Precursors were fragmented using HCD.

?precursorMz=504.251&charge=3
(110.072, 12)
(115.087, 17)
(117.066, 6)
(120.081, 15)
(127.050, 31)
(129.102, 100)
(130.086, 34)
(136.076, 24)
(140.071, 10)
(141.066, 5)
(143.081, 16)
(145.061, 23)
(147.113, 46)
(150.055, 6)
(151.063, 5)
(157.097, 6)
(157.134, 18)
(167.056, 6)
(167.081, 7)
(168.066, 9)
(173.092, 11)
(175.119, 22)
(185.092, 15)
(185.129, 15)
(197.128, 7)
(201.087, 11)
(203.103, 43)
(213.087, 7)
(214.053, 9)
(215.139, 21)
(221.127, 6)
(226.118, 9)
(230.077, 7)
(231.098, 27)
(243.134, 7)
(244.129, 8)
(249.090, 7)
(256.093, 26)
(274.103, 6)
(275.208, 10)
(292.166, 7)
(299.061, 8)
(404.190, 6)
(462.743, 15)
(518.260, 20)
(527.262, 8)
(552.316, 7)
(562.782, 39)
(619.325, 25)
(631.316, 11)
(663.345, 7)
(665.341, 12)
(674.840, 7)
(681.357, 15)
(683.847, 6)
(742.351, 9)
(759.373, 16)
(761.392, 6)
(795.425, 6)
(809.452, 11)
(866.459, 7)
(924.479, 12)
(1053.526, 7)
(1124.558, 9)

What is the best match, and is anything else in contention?
(+43.01)-TELAEDKENYKK (99%)

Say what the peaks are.
mz,ion
147.113,y1
275.208,y2
552.316,y4
681.357,y5
809.452,y6
924.479,y7
462.743,y7++
1053.526,y8
527.262,y8++
1124.558,y9
562.782,y9++
619.325,y10++
683.847,y11++
145.061,b1
274.103,b2
129.102,y1-H2O
130.086,y1-NH3
663.345,y5-H2O
518.260,y8-H2O++
674.840,y11-H2O++
256.093,b2-H2O
117.066,a1
136.076,immonium Y

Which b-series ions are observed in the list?
b1 and b2.

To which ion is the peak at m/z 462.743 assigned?
The ion observed at m/z 462.743 is y7++. It represents the last 7 residues (DKENYKK), charge 2+.

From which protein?
Heat shock protein HSP 90-alpha (HSP90AA1, P07900), residues 425 to 436.